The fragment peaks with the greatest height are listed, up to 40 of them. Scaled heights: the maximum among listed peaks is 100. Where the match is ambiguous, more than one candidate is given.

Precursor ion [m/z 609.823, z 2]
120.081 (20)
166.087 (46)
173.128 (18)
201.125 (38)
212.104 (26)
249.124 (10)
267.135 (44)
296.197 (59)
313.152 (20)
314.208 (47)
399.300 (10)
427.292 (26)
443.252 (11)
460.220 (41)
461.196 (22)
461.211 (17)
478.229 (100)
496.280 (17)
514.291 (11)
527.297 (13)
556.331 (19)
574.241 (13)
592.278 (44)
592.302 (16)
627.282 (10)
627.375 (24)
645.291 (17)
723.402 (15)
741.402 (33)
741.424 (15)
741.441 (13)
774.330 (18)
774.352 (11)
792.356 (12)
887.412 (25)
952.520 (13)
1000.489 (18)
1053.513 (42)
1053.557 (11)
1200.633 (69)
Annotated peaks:
478.229,y4
296.197,b3-H2O
314.208,b3
166.087,y1
592.278,y5
267.135,y2
460.220,y4-H2O
201.125,b2
427.292,b4
212.104,int(NP)
887.412,y8-H2O
627.375,b6
461.196,y4-NH3
313.152,int(PNT)
120.081,immonium F
556.331,b5
173.128,a2
645.291,y6-H2O
723.402,b7-H2O
741.424,b7
952.520,b9
792.356,y7
443.252,int(SILE)
774.352,y7-H2O
1053.557,b10
399.300,a4
249.124,y2-H2O
Top hit: LSILEANPNTF
Match confidence: firm
Mods: none | Formula: C55H87N13O18 | Calculated mass: 1217.6292 Da | Matched intensity: 72% | Measured neutral mass: 1217.631 Da | Cleavage: one end was not made by the enzyme

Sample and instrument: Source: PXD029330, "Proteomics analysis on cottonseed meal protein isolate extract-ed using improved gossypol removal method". Sample from Gossypium hirsutum. Sample details: material: cottonseed meal protein isolate; treatment: gossypol removal (phosphoric acid in ethanol). The sample was digested using trypsin. The measurements were made on TripleTOF 6600.